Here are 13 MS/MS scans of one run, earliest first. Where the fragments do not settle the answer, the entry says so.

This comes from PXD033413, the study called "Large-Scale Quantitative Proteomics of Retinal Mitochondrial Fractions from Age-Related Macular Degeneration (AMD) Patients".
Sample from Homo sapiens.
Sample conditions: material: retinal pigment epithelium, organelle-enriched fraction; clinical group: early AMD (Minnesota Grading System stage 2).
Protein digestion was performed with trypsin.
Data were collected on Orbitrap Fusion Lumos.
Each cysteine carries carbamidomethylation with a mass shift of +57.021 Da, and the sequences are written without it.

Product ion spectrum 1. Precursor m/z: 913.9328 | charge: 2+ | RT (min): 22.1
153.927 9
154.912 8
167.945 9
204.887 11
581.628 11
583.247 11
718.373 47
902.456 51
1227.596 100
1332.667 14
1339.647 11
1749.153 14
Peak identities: 718.373 y8; 902.456 y10; 1227.596 y14; 583.247 b7-NH3
Candidate sequences:
  SAAAGNQPGGNPSPGGATTSK | 60%

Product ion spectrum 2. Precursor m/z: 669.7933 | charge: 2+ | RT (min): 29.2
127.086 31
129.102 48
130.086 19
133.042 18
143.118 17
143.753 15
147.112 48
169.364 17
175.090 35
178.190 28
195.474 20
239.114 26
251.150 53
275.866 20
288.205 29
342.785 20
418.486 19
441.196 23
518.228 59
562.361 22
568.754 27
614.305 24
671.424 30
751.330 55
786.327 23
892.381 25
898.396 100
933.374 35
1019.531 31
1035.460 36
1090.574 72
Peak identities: 147.112 y1; 751.330 y6; 898.396 y7; 1035.460 y8; 518.228 y8^2; 568.754 y9^2; 441.196 b4; 933.374 b8; 129.102 y1-H2O; 130.086 y1-NH3; 786.327 b7-H2O; 175.090 a2; 239.114 int. TH; 133.042 imm. C(cam)
Candidate sequences:
  AMTHFTDECVK | 99%
Elemental formula: C56H87N15O19S2
Explained intensity: 54%
Species: Homo sapiens

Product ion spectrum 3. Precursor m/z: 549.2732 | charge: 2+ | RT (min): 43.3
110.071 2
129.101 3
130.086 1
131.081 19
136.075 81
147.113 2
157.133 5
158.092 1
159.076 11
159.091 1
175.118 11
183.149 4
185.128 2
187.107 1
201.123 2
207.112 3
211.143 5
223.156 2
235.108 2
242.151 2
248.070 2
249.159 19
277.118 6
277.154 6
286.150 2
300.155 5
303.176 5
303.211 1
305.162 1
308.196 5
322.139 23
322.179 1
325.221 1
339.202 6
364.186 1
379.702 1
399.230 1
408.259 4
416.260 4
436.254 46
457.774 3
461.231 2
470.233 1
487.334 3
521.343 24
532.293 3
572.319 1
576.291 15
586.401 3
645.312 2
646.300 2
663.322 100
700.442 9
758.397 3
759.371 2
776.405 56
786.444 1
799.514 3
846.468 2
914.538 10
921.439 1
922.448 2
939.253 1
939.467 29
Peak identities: 175.118 y1; 303.176 y2; 416.260 y3; 576.291 y4; 663.322 y5; 776.405 y6; 939.467 y7; 470.233 y7^2; 159.076 b2; 322.139 b3; 158.092 y1-NH3; 286.150 y2-NH3; 399.230 y3-NH3; 645.312 y5-H2O; 646.300 y5-NH3; 758.397 y6-H2O; 759.371 y6-NH3; 379.702 y6-H2O^2; 922.448 y7-NH3; 461.231 y7-H2O^2; 131.081 a2; 201.123 int. LS; 207.112 int. AY-CO; 235.108 int. AY; 242.151 int. LQ; 248.070 int. SC; 249.159 int. YL-CO; 277.154 int. YL; 364.186 int. YLS; 136.075 imm. Y
Candidate sequences:
  SAYLSCLQR | 99%
Elemental formula: C46H76N14O15S
Explained intensity: 71%
Species: Homo sapiens
Probably co-isolated: ALDVNVALRK [z=2] - 147.113 y1; 185.128 b2; 300.155 b3; 303.211 y2; 487.334 y4; 586.401 y5; 700.442 y6; 799.514 y7; 914.538 y8

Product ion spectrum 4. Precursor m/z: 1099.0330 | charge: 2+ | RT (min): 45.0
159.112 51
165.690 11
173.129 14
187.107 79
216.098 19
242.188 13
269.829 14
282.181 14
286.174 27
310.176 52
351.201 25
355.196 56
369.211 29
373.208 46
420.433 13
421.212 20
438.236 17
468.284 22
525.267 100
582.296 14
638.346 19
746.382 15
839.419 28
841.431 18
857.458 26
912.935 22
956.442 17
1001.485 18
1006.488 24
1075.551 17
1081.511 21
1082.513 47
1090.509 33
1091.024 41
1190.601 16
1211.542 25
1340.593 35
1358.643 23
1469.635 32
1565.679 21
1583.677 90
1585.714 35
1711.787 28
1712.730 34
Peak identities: 310.176 y2; 438.236 y3; 525.267 y4; 638.346 y5; 839.419 y7; 1082.513 y9; 1211.542 y10; 1340.593 y11; 1469.635 y12; 1583.677 y13; 1711.787 y14; 912.935 y15^2; 956.442 y16^2; 187.107 b2; 286.174 b3; 373.208 b4; 857.458 b8; 1358.643 b12; 421.212 y3-NH3; 1565.679 y13-H2O; 355.196 b4-H2O; 468.284 b5-H2O; 159.112 a2; 1090.509 parent-NH3^2; 216.098 int. SQ; 242.188 int. LK
Candidate sequences:
  SVVSLKNEEENENSISQYK | 99%
Elemental formula: C92H149N25O37
Explained intensity: 72%
Species: Homo sapiens

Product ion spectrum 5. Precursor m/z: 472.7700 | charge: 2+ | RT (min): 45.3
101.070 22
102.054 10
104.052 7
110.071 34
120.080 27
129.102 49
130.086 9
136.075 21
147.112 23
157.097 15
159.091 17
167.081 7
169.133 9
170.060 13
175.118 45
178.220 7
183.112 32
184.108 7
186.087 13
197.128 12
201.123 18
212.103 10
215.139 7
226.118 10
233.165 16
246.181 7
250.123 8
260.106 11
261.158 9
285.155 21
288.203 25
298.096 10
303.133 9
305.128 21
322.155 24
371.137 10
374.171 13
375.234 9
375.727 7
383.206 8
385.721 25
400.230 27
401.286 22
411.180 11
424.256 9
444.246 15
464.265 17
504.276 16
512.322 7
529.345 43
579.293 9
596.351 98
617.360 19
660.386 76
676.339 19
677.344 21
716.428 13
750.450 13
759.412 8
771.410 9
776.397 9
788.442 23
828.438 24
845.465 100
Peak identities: 175.118 y1; 288.203 y2; 401.286 y3; 529.345 y4; 660.386 y5; 788.442 y6; 845.465 y7; 157.097 b2; 285.155 b3; 512.322 y4-NH3; 771.410 y6-NH3; 828.438 y7-NH3; 129.102 a2; 101.070 imm. Q; 104.052 imm. M
Candidate sequences:
  VGQMQILR | 99%
Elemental formula: C40H73N13O11S
Explained intensity: 39%
Species: Homo sapiens

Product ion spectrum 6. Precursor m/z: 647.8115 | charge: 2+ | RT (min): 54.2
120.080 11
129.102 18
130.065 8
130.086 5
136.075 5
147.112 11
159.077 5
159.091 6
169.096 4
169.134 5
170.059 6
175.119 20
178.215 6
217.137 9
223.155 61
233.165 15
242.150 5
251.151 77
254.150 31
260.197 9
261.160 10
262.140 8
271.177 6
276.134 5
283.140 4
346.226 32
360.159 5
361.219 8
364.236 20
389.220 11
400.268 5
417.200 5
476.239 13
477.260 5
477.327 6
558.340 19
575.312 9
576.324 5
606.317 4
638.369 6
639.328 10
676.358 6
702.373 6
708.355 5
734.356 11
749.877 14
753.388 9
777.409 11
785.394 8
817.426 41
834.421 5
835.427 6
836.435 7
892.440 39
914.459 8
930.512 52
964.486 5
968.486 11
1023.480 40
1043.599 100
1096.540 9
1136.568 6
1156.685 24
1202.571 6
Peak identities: 147.112 y1; 262.140 y2; 361.219 y3; 476.239 y4; 575.312 y5; 676.358 y6; 777.409 y7; 892.440 y8; 1023.480 y9; 1136.568 y10; 159.077 b2; 130.086 y1-NH3; 254.150 b3-H2O
Candidate sequences:
  GTIMDTTVDVDK | 99%
Elemental formula: C53H91N13O22S
Explained intensity: 21%
Species: Homo sapiens
Probably co-isolated: HLLLGSDNGVIR [z=2] - 251.151 b2; 364.236 b3; 477.327 b4; 558.340 y5; 817.426 y8; 930.512 y9; 1043.599 y10; 1156.685 y11

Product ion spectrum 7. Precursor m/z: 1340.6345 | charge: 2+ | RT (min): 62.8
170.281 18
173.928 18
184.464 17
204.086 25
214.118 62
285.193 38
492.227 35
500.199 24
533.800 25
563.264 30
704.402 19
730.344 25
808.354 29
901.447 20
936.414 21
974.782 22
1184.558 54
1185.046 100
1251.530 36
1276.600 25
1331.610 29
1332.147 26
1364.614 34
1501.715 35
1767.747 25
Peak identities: 492.227 y4; 563.264 y5; 808.354 y7; 936.414 y8; 1251.530 y11; 1364.614 y12; 1501.715 y13; 1184.558 y20^2; 214.118 b3; 1331.610 parent-H2O^2; 1332.147 parent-NH3^2
Candidate sequences:
  AAAVPVEFQEHHLSEVQNMASEEK | 90%
Elemental formula: C115H178N32O40S
Explained intensity: 49%
Species: Homo sapiens

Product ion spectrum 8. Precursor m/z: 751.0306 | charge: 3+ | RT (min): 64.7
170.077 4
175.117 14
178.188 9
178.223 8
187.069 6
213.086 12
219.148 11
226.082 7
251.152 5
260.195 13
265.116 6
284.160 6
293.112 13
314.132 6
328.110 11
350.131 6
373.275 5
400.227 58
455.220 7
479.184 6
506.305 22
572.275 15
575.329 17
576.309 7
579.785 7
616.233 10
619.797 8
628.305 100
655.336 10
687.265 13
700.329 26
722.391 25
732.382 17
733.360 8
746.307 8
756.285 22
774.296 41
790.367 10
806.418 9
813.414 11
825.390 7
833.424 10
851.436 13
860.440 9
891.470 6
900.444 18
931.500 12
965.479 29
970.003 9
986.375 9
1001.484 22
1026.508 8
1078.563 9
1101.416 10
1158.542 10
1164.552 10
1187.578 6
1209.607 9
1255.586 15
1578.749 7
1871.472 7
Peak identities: 175.117 y1; 400.227 y3; 572.275 y5; 700.329 y6; 813.414 y7; 900.444 y8; 1001.484 y9; 1164.552 y10; 455.220 b5-H2O; 655.336 b7-H2O; 314.132 int. PES
Candidate sequences:
  SGQSLTVPESTYTSIQGDPQR | 90%
Elemental formula: C94H151N27O37
Explained intensity: 24%
Species: Homo sapiens

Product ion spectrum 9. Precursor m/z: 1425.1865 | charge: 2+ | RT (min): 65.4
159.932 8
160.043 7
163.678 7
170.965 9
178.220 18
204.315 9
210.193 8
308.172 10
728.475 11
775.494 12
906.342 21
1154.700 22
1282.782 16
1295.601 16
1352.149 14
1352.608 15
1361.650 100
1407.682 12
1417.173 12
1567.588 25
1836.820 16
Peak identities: 728.475 y6; 1154.700 y10; 1282.782 y11; 308.172 b3; 906.342 b8; 1567.588 b13; 1295.601 b22^2; 1352.149 b23^2
Candidate sequences:
  GHIEDCGHWTQMDKPTEVNQILIK | 90%
Elemental formula: C123H193N35O39S2
Explained intensity: 37%
Species: Homo sapiens

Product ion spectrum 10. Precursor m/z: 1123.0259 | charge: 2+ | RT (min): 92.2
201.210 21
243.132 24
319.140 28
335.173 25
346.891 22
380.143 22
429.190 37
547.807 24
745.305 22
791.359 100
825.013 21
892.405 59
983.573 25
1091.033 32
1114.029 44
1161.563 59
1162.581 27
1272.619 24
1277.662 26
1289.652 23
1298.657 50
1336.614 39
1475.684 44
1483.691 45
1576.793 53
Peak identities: 335.173 y3; 791.359 y7; 892.405 y8; 1161.563 y11; 1289.652 y12; 429.190 b3; 1272.619 y12-NH3; 745.305 b5-NH3; 1336.614 b11-NH3; 1114.029 parent-H2O^2
Candidate sequences:
  QNWFWGHQGLVTPTEEGMK | 90%
Elemental formula: C102H145N27O29S
Explained intensity: 48%
Species: Homo sapiens

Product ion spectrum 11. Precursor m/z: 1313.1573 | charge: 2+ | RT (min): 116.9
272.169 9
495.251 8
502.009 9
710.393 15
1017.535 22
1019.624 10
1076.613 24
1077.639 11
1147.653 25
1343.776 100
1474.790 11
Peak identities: 272.169 y2; 710.393 y6; 1076.613 y10; 1147.653 y11; 1343.776 y13; 1017.535 y19^2
Candidate sequences:
  IYAEDPSNNFMPVAGPLVHLSTPR | 90%
Elemental formula: C118H181N31O35S
Explained intensity: 80%
Species: Homo sapiens

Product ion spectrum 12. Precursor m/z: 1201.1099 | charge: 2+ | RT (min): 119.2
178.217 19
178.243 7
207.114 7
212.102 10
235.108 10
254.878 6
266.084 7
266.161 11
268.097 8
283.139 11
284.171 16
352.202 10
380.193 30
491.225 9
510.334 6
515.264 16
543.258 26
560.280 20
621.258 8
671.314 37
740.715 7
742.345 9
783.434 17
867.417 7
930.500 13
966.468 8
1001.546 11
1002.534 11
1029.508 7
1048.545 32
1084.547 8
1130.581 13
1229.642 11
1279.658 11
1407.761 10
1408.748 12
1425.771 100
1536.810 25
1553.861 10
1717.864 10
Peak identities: 284.171 y2; 510.334 y4; 783.434 y7; 930.500 y8; 1001.546 y9; 1130.581 y10; 1229.642 y11; 1425.771 y13; 1048.545 y20^2; 235.108 b2; 266.161 y2-H2O; 1407.761 y13-H2O; 1408.748 y13-NH3; 1536.810 y14-NH3; 207.114 a2; 212.102 int. PGG; 283.139 int. APGG; 380.193 int. PGGPA; 543.258 int. PGGPAY
Candidate sequences:
  AYAPGGPAYQPVVEAFGTDILHK | 99%
Elemental formula: C112H165N27O32
Explained intensity: 61%
Species: Homo sapiens

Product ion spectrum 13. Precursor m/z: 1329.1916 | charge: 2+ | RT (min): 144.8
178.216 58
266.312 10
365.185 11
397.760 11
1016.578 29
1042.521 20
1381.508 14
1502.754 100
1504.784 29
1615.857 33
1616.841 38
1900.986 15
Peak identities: 365.185 y3; 1016.578 y9; 1502.754 y13; 1615.857 y14; 1900.986 y17; 1042.521 b10
Candidate sequences:
  TDSINILADVLPEEMPITVLQSMK | 60%